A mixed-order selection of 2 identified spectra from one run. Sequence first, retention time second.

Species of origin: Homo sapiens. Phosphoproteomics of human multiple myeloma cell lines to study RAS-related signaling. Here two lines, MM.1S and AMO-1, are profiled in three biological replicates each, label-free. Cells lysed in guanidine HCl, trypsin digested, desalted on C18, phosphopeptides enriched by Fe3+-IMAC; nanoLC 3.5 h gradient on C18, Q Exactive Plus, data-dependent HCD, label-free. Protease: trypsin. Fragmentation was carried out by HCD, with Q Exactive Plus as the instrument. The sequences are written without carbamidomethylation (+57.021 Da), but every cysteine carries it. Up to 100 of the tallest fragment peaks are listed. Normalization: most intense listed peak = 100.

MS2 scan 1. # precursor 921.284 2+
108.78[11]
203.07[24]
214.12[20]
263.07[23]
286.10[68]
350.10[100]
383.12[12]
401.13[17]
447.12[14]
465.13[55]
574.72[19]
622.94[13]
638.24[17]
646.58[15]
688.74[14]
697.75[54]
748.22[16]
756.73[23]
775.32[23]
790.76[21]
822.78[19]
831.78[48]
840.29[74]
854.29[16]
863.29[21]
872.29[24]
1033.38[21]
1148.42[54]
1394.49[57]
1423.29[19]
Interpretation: VNGDDHHEEDMDM(+15.99)S(+79.97)D (very strong)
Fragment assignments: y3-H3PO4 at 350.10, b12 at 1394.49, y4-H3PO4 at 465.13, b10 at 1148.42, b12²⁺ at 697.75, y2-H3PO4 at 203.07, precursor-H3PO4²⁺ at 872.29, b7 at 775.32, int. DM(+15.99) at 263.07, b9 at 1033.38, b2 at 214.12, b10²⁺ at 574.72, b6 at 638.24, b12-H2O²⁺ at 688.74
Recorded at 48.7 min

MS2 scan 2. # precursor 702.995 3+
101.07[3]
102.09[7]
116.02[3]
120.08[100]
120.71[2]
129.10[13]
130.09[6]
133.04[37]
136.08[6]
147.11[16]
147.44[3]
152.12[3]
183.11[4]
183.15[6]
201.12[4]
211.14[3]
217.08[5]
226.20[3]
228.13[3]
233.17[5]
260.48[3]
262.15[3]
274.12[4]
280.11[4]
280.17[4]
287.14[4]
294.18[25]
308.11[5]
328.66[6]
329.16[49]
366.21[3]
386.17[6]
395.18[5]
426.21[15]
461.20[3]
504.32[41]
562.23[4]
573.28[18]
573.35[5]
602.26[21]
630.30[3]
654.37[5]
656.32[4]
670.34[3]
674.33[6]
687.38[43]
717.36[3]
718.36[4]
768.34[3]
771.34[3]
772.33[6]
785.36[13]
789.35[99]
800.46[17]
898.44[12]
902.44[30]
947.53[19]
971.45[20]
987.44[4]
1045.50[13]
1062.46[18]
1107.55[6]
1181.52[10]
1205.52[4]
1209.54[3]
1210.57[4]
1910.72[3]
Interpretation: RGDPFTDLCFLNS(+79.97)PIFK (very strong)
Fragment assignments: immonium F at 120.08, b7 at 789.35, b3 at 329.16, y6-H3PO4 at 687.38, y4 at 504.32, immonium C(cam) at 133.04, b8 at 902.44, y2 at 294.18, y8-H3PO4 at 947.53, b9 at 1062.46, b5 at 573.28, y7-H3PO4 at 800.46, y1 at 147.11, b4 at 426.21, y8 at 1045.50, y1-H2O at 129.10, y6 at 785.36, y7 at 898.44, b7-H2O²⁺ at 386.17, y9-H3PO4 at 1107.55, b6-H2O²⁺ at 328.66, y1-NH3 at 130.09, b6 at 674.33, int. PI-CO at 183.15, b7-NH3 at 772.33, b7²⁺ at 395.18, int. TD at 217.08, int. CF at 308.11, int. LC at 274.12, int. CF-CO at 280.11, b6-H2O at 656.32, b5²⁺ at 287.14, precursor-H3PO4³⁺ at 670.34, b10 at 1209.54, int. LN at 228.13, int. DPFT at 461.20, int. PI at 211.14, b7-H2O at 771.34
Recorded at 210.8 min